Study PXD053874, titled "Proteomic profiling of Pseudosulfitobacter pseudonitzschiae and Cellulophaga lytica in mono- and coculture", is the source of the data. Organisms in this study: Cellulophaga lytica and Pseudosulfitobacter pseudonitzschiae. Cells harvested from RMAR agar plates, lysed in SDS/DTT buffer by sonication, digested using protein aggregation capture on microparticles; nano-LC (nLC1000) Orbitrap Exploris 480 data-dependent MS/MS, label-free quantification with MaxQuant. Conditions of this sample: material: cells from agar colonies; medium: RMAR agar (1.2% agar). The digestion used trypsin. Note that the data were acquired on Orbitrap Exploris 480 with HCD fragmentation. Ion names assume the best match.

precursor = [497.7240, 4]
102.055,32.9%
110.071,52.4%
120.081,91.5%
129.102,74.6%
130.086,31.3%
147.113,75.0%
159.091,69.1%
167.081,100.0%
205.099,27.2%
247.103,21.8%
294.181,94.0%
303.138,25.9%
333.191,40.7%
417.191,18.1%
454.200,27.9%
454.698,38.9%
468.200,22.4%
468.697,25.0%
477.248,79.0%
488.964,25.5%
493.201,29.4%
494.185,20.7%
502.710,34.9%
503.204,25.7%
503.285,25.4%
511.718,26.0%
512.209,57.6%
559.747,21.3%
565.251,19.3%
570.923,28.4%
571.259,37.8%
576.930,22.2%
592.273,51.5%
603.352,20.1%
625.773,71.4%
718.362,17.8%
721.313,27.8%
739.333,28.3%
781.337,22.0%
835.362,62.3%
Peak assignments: 147.11 (y1 +K), 333.19 (y2 +W), 477.25 (y4 +GS), 592.27 (y5 +D), 721.31 (y6 +E), 835.36 (y7 +N), 739.33 (y13^2+), 576.93 (y16^3+ +GGH), 129.10 (y1-18), 130.09 (y1-17), 493.20 (b5-18), 494.19 (b5-17), 247.10 (b5-18^2+), 468.20 (b9-18^2+), 468.70 (b9-17^2+), 511.72 (b10-18^2+), 512.21 (b10-17^2+), 625.77 (b12-17^2+), 205.10 (internal-FG), 102.06 (immonium E), 110.07 (immonium H), 120.08 (immonium F), 159.09 (immonium W)
Possible peptides:
- QMGGHFGTHSLNEDGSWK | 90%
Molecular formula: C85H122N26O28S
Matched intensity: 64%
Bonds covered: 8 of 17
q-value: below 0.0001
Species: Cellulophaga lytica
Measured neutral mass: 1986.867 Da
Order not shown by the fragments: Q1-M2, G3-H5, F6-L11, G15-S16